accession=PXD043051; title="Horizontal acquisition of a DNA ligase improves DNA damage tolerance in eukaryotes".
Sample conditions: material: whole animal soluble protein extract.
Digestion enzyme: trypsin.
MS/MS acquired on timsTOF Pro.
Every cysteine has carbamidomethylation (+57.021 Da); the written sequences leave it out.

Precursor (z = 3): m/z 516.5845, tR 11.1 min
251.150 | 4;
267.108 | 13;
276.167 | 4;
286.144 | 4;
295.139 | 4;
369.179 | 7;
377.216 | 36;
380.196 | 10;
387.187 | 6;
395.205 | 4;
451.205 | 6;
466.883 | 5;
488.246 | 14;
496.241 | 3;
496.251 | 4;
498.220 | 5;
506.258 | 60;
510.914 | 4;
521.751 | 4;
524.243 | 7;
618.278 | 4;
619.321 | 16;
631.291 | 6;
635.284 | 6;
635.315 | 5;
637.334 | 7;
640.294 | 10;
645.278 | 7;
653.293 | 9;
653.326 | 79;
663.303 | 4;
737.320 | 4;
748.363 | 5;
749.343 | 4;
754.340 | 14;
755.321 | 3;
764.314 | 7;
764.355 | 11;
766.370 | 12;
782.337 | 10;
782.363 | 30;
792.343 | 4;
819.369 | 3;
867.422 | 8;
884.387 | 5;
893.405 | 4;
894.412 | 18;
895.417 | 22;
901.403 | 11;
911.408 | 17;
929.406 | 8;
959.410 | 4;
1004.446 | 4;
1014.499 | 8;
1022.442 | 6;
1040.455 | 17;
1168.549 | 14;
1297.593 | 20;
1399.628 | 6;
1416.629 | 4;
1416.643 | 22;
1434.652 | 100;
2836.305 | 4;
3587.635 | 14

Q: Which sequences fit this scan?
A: IHEKEEEFETTR
How sure: 0.99
Alternatives: none

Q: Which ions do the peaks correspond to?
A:
251.150,b2
267.108,internal-HE
276.167,y2
369.179,internal-EKE-H2O
377.216,y3
380.196,b3
387.187,internal-EKE
395.205,internal-HEK
488.246,y4-H2O
506.258,y4
510.914,prec-NH3^3
521.751,b8^2
524.243,internal-HEKE
619.321,b5-H2O
635.315,y5-H2O
637.334,b5
640.294,y10-H2O^2
653.326,y5
748.363,b6-H2O
749.343,b6-NH3
764.355,y6-H2O
766.370,b6
782.363,y6
867.422,a7
893.405,y7-H2O
895.417,b7
911.408,y7
1022.442,y8-H2O
1040.455,y8
1168.549,y9
1297.593,y10
1416.643,y11-H2O
1434.652,y11

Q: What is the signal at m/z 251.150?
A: m/z 251.150 is identified as b2, representing the first 2 residues (IH), charge 1+.

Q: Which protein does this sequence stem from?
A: Myosin heavy chain (EDS130_LOCUS11407, A0A814BX04, Adineta ricciae), residues 1577 to 1588 (not unique: other genes encoding it, 13).

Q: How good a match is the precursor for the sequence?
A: The calculated m/z equals 516.5827; accordingly, the error equals +3.4 ppm.